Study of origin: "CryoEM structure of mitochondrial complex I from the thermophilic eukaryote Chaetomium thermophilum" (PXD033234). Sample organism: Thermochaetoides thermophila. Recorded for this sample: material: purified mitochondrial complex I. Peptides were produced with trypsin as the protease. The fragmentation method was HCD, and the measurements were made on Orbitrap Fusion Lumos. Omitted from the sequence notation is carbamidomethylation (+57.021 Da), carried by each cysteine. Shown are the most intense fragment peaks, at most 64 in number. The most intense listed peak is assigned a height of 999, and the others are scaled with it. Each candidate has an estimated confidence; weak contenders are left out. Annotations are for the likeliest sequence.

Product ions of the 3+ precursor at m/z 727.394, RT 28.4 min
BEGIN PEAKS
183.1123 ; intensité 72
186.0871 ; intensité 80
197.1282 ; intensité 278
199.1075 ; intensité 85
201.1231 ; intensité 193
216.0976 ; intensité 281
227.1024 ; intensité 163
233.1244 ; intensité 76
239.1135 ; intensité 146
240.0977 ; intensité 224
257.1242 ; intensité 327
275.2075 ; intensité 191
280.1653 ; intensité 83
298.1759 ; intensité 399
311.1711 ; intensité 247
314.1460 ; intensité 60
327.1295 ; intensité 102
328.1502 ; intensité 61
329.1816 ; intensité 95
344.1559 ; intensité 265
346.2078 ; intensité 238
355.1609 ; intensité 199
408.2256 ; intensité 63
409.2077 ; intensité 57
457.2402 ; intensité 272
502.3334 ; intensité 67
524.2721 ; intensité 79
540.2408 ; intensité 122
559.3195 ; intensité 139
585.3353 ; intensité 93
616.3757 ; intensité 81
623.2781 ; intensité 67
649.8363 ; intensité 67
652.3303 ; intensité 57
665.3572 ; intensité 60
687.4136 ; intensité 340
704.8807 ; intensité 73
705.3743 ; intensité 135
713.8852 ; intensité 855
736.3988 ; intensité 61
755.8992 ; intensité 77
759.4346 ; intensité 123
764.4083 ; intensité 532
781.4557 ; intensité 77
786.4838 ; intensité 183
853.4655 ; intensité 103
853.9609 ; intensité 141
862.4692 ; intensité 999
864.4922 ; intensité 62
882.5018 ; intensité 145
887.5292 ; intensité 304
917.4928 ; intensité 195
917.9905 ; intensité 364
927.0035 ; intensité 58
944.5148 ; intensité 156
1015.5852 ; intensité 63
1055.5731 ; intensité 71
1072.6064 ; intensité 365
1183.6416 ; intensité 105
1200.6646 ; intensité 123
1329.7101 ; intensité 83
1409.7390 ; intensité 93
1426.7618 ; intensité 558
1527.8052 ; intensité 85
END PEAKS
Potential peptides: unknown
Observed mass: 2179.160 Da